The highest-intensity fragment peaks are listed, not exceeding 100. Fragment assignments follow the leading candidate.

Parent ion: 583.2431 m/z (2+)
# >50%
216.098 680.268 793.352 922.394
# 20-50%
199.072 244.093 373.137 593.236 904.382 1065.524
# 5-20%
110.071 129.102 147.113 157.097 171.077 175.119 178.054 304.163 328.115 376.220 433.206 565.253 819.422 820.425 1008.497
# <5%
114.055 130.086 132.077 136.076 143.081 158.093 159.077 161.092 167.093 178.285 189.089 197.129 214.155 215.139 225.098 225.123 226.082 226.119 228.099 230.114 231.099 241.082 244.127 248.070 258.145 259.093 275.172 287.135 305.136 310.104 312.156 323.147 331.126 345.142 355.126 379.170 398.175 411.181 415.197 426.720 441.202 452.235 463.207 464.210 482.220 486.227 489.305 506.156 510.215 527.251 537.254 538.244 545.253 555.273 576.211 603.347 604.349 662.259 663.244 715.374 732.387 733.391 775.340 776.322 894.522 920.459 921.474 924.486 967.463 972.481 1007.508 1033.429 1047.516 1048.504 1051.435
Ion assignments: y1-NH3 = 158.09, y1 = 175.12, a2 = 216.10, b2-H2O = 226.08, EE-CO internal = 231.10, EE-H2O internal = 241.08, b2 = 244.09, SC[Carbamidomethyl] internal = 248.07, EE internal = 259.09, y2-NH3 = 287.14, y2 = 304.16, a3 = 345.14, b3-H2O = 355.13, b3 = 373.14, y3-H2O = 415.20, y3 = 433.21, SC[Carbamidomethyl]EE internal = 506.16, y4-NH3 = 576.21, y4 = 593.24, y5-H2O = 662.26, y5-NH3 = 663.24, y5 = 680.27, y6-H2O = 775.34, y6-NH3 = 776.32, y6 = 793.35, y7-H2O = 904.38, y7 = 922.39, y8-H2O = 1033.43, y8 = 1051.44
Call: [Carbamidomethyl]-GEELSC[Carbamidomethyl]EER, 0.85
Modifications: carbamidomethylation on the N-terminus and carbamidomethylation on C6
Chemical formula: C44H72N14O21S
Mass error: -0.1 ppm
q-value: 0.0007
Order taken from the database: none

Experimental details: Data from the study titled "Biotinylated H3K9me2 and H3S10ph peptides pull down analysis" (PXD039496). The sample material stems from Mus musculus. Mouse spermatogonial stem cells were differentiated in vitro for 48 h by co-culture with testicular somatic cells, and lysates were used for pull-down with biotinylated histone H3 peptides. Unmodified H3, H3K9me2 and H3S10ph peptide baits (three replicates each) were compared to identify modification-specific binding proteins. Conditions of this sample: strain: EGFP-SSC cell line; material: spermatogonial stem cell lysate; time: 48 h differentiation co-culture; extract: biotin-streptavidin peptide pull-down, on-bead digest. The peptides come from proteins digested with trypsin. For these measurements the instrument was Orbitrap Fusion Lumos. Peaks come from MaxQuant's processed lists, in which most multiply charged fragments are given as 1+.